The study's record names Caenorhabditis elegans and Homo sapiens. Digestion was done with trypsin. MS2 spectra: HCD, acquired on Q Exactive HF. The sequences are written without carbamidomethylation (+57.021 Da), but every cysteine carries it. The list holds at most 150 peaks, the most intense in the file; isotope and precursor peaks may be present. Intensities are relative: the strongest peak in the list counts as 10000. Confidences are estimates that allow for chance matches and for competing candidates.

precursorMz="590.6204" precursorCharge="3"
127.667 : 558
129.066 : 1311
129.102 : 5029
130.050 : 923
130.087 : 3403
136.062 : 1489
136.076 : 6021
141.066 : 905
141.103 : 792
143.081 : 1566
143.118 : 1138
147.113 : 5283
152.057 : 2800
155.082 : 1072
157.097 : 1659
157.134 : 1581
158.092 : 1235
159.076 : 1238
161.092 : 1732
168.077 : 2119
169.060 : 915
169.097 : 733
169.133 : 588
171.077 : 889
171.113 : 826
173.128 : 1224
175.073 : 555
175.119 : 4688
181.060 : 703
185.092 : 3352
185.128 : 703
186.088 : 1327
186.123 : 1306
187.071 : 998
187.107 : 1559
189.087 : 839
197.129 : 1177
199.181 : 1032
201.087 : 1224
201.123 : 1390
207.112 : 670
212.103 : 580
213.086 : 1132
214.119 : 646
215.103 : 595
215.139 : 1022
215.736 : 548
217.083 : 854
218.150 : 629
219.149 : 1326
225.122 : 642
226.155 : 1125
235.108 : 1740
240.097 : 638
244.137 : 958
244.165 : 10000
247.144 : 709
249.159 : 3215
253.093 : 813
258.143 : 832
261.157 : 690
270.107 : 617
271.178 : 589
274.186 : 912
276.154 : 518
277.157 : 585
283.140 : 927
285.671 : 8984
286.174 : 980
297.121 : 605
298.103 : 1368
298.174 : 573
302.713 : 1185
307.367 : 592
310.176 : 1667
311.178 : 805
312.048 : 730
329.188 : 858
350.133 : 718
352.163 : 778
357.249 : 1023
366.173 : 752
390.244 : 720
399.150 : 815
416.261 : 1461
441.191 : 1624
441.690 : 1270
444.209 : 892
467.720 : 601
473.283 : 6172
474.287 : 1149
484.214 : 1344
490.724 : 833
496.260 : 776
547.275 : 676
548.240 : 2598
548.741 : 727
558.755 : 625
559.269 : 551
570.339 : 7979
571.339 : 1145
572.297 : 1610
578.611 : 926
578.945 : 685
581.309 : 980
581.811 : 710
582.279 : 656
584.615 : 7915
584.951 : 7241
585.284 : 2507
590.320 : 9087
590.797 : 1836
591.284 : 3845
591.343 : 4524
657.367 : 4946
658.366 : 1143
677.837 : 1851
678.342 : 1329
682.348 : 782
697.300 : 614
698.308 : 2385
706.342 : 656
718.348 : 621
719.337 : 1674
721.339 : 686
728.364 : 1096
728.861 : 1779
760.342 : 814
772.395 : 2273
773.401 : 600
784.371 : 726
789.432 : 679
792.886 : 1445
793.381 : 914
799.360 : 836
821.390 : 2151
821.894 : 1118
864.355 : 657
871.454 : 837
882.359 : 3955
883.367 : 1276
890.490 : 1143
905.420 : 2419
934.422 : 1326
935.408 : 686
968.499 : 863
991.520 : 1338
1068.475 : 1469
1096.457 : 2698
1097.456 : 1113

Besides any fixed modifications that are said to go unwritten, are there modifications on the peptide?
No, none.

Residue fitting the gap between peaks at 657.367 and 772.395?
For a gap of 115.028, the match is aspartate (D), with residue mass 115.027.

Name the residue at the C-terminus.
R, that is, arginine.

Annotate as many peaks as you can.
- y1, 175.119
- y4, 416.261
- y5, 473.283
- y6, 570.339
- y6^2+, 285.671
- y7, 657.367
- y7^2+, 329.188
- y8, 772.395
- y9, 871.454
- y13^2+, 677.837
- y14^2+, 728.364
- y15^2+, 792.886
- y16^2+, 821.390
- b2, 186.088
- y2-17, 271.178
- y6-17^2+, 277.157
- b2-18, 168.077
- b2-17, 169.060
- b3-18, 297.121
- b3-17, 298.103
- b4-17, 399.150
- b8-17, 882.359
- b8-18^2+, 441.191
- b9-18^2+, 490.724
- b10-17, 1096.457
- b10-18^2+, 548.240
- b14-18^2+, 697.300
- a2, 158.092
- precursor-18^3+, 584.615
- internal PGG, 212.103
- internal PGGA, 283.140
- internal PRDD, 484.214
- internal PRDDVD, 698.308
- y6^2+ isotope, 286.174
- b8-18^2+ isotope, 441.690
- y5 isotope, 474.287
- b10-18^2+ isotope, 548.741
- y6 isotope, 571.339
- precursor-18^3+ isotope, 584.951
- precursor-18^3+ 2nd isotope, 585.284
- y7 isotope, 658.366
- y13^2+ isotope, 678.342
- y14^2+ isotope, 728.861
- y8 isotope, 773.401
- y15^2+ isotope, 793.381
- y16^2+ isotope, 821.894
- b8-17 isotope, 883.367
- b10-17 isotope, 1097.456

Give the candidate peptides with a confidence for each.
QGETPRDDVDSPGGAIR, 99%

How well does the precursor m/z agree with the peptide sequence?
theoretical_mz=590.6186; error=+3.0 ppm.

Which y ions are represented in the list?
y1, y4, y5, y6, y7, y8, y9, y13, y14, y15 and y16.

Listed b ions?
b2.

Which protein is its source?
Ras modification protein ERF4 (CELE_Y57G11C.33, Q9U204, Caenorhabditis elegans), residues 159 to 175.